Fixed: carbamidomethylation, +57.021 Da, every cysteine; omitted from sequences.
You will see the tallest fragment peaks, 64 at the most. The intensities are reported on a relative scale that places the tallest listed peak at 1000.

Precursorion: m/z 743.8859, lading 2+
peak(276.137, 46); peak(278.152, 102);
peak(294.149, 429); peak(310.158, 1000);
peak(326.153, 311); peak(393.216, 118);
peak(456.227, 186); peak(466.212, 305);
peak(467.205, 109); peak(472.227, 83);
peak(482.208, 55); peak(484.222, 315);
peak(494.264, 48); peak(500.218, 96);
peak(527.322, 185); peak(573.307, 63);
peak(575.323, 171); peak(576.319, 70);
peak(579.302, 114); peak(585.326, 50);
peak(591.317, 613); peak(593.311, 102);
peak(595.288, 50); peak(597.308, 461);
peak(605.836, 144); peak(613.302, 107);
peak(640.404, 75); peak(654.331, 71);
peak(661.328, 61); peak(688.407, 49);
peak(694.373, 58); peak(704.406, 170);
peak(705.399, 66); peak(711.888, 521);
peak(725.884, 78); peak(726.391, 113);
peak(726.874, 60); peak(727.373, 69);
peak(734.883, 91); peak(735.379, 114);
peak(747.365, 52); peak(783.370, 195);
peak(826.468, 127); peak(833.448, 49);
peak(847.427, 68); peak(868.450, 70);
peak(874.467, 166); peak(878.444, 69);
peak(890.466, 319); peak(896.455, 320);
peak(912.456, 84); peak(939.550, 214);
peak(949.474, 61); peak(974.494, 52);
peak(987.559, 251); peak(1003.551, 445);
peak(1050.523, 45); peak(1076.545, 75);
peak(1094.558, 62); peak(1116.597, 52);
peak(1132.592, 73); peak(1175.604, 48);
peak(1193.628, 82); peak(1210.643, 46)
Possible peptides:
* K(+226.08)ELGELPTVM(+15.99)K, 80%
Neutral mass: 1485.757 Da
Fragment assignments:
y5 591.32
parent-CH4SO^2 711.89
b3 597.31
y9 1003.55
y2 294.15
b6 896.46
y8 890.47
b2 484.22
b2-H2O 466.21
y9-CH4SO 939.55
b5 783.37
a2 456.23
y5-CH4SO 527.32
y6 704.41
y8-CH4SO 826.47
y3 393.22
parent-NH3^2 735.38
b3-H2O 579.30
parent-H2O^2 734.88
b9 1193.63
b8-H2O 1076.55
y6-CH4SO 640.40
y10 1132.59
b4 654.33
b6-H2O 878.44
y5-H2O 573.31
b8 1094.56
y7 833.45
b9-H2O 1175.60
y4 494.26
y2-H2O 276.14

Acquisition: Sample organism: Myxococcus xanthus. Proteolytic enzyme: trypsin. Instrument: Orbitrap Exploris 480, HCD.